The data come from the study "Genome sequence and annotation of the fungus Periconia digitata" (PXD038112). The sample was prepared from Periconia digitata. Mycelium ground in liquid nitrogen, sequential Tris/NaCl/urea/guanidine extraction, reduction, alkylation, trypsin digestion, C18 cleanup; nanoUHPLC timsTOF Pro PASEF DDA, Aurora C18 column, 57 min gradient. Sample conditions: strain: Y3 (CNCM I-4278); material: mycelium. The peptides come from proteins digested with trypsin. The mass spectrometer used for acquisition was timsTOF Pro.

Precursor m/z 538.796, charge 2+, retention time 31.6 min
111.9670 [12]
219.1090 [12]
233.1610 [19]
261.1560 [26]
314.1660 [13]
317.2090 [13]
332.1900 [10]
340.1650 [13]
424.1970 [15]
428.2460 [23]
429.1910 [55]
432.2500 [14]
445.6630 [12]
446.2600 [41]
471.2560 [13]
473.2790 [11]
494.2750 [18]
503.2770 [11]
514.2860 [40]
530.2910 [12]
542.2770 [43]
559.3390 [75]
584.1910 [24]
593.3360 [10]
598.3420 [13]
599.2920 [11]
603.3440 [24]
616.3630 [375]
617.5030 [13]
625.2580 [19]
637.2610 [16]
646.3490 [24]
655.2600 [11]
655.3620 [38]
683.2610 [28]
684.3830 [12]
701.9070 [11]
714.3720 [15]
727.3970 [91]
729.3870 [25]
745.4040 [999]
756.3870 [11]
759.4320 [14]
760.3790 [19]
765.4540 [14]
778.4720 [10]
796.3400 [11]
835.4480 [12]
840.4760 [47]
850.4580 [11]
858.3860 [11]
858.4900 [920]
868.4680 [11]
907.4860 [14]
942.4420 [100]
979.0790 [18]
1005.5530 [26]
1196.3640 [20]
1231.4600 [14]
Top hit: AFIEGLEIGK
ID confidence: almost certain
Calculated mass: 1075.5914 Da | Bond coverage: 7 of 9 | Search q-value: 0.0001 | Protein's organism: Periconia digitata | Observed mass: 1075.577 Da | Residues whose order the peaks leave open: I8-K10
Peak identities: b2 (219.1090), internal FI-CO (233.1610), internal FI (261.1560), b3 (332.1900), y4-H2O (428.2460), internal EGLE (429.1910), y4 (446.2600), y9-H2O 2+ (494.2750), y9 2+ (503.2770), precursor-NH3 2+ (530.2910), y5 (559.3390), y6-H2O (598.3420), y6 (616.3630), y7-H2O (727.3970), y7 (745.4040), b7 (760.3790), y8-H2O (840.4760), y8 (858.4900), y9 (1005.5530)